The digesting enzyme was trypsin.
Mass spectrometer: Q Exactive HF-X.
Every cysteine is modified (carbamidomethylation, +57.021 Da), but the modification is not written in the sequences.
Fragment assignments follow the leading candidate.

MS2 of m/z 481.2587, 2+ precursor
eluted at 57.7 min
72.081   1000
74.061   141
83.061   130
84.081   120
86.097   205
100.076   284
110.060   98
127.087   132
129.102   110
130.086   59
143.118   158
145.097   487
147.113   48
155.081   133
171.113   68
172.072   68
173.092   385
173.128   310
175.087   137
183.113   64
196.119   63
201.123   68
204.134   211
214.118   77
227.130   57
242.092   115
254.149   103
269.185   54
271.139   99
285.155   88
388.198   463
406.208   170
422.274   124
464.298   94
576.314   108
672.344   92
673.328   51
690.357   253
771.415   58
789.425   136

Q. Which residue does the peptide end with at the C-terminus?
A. K, lysine.

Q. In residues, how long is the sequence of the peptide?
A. Its length is 9 residues.

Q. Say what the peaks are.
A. {"imm(V)": 72.081, "imm(T)": 74.061, "imm(K-NH3)": 84.081, "imm(L/I)": 86.097, "y1-H2O": 129.102, "y1-NH3": 130.086, "internal GL-CO": 143.118, "a2": 145.097, "y1": 147.113, "b2-H2O": 155.081, "internal GL": 171.113, "internal NG": 172.072, "b2": 173.092, "internal TV-CO": 173.128, "internal TV-H2O": 183.113, "internal TV": 201.123, "y2": 204.134, "internal VN": 214.118, "b3-H2O": 254.149, "internal VNG": 271.139, "internal NGL": 285.155, "y3-H2O": 388.198, "y3": 406.208, "y5": 576.314, "y6-NH3": 673.328, "y6": 690.357, "y7": 789.425}

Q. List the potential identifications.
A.
1. ATVNGLW(ox)GK (fairly high)

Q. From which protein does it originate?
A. Globin a1 (Hbb-b1, Q62669), residues 10 to 18 (other genes whose proteins hold it: 2).